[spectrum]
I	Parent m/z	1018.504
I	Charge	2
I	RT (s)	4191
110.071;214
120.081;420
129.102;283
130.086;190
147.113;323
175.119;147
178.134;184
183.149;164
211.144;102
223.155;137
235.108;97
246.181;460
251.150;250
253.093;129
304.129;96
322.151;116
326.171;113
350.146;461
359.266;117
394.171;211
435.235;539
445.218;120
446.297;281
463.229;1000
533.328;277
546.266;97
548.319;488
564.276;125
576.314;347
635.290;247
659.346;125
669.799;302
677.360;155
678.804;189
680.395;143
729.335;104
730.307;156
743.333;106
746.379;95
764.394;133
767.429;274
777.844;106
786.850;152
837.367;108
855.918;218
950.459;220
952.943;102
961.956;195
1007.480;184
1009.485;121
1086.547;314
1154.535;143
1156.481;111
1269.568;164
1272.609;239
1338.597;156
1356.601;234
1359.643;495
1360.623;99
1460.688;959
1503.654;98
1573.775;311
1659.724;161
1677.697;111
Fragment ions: 463.229 (b4+), 1460.688 (y14+), 435.235 (a4+), 1359.643 (y13+), 548.319 (a5+), 350.146 (int PDH), 246.181 (y2+), 120.081 (imm F), 576.314 (b5+), 147.113 (y1+), 1086.547 (y10+), 1573.775 (y15+), 669.799 (b13-H2O++), 129.102 (y1-H2O+), 446.297 (y4+), 533.328 (y5+), 767.429 (y7+), 251.150 (int HL), 635.290 (b12++), 1272.609 (y12+), 1356.601 (b13+), 950.459 (b9+), 855.918 (y16++), 110.071 (imm H), 961.956 (y18++), 130.086 (y1-NH3+), 678.804 (b13++), 1007.480 (b10+), 183.149 (a2+), 1269.568 (b12+), 1659.724 (b16-H2O+), 1338.597 (b13-H2O+), 677.360 (b6+), 786.850 (b15-H2O++), 1154.535 (b11+), 680.395 (y6+), 223.155 (int HL-CO), 764.394 (b7+), 253.093 (int DH), 659.346 (b6-H2O+), 564.276 (int PDHLT), 1009.485 (parent-H2O++), 445.218 (b4-H2O+), 359.266 (y3+), 326.171 (b3+), 743.333 (b14-H2O++), 952.943 (y18-H2O++), 211.144 (b2+), 235.108 (int SF), 746.379 (b7-H2O+)
Ranked matches:
  IPDHLTSGEGFDSFSSLVK: 99%
Elemental formula: C91H138N22O31
Calculated monoisotopic mass: 2034.9898 Da
Explained intensity: 88%
Protein's organism: Homo sapiens
Observed mass: 2034.993 Da

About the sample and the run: Biological source: Homo sapiens. Recorded for this sample: clinical group: histologically normal; time: adult; material: B cells; extract: basic reversed-phase peptide fractionation; method: basic reversed-phase fractionation, LTQ Orbitrap Elite; fraction: 18. For digestion, trypsin was used. MS/MS fragmentation: HCD.